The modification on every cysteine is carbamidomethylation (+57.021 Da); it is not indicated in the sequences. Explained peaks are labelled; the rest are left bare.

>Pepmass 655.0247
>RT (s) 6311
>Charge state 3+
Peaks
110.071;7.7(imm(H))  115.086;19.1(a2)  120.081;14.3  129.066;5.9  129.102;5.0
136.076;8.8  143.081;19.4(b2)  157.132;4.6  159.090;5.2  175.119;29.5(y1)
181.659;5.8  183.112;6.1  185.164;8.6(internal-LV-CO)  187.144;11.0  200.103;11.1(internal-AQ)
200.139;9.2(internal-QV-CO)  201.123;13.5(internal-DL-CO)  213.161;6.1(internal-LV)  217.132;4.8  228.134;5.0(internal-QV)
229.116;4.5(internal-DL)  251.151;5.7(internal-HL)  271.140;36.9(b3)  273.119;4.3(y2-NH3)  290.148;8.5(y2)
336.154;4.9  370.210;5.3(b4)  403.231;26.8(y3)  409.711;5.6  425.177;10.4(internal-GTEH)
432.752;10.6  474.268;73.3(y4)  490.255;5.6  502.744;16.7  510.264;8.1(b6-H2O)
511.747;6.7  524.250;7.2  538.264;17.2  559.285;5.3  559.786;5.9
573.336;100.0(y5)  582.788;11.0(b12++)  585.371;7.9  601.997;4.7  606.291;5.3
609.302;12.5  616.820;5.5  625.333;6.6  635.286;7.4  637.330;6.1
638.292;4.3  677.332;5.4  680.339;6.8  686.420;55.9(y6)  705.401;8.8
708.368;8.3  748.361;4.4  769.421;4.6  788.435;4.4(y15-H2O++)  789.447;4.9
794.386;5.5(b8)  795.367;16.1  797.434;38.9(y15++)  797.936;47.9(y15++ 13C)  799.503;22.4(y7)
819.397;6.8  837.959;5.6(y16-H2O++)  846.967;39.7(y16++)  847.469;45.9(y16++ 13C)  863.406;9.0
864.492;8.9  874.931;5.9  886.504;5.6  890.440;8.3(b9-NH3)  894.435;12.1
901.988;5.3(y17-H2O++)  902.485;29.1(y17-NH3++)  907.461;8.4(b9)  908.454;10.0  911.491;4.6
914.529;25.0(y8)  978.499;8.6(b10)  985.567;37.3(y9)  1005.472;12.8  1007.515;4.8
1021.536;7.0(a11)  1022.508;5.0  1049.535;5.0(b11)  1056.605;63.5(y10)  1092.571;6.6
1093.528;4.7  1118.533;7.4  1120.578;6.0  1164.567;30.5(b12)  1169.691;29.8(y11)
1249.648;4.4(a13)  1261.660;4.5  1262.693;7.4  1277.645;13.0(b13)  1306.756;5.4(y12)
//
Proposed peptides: {"AAQVGTEHLAADLLVALDR": "secure"}
Calculated mass: 1962.0534 Da
Precursor error: -0.6 ppm
Intensity explained: 71%
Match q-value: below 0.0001
Protein match: Low molecular weight protein-tyrosine phosphatase A (ptpA, P9WIA1)
Position in protein: 73-91
Protein's organism: Mycobacterium tuberculosis
Residues the ladder does not order: G5-E7

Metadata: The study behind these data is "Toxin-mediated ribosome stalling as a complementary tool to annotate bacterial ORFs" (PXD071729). Organism: Mycobacterium tuberculosis H37Rv. The protein sample was treated with trypsin for digestion. Instrument = Orbitrap Eclipse.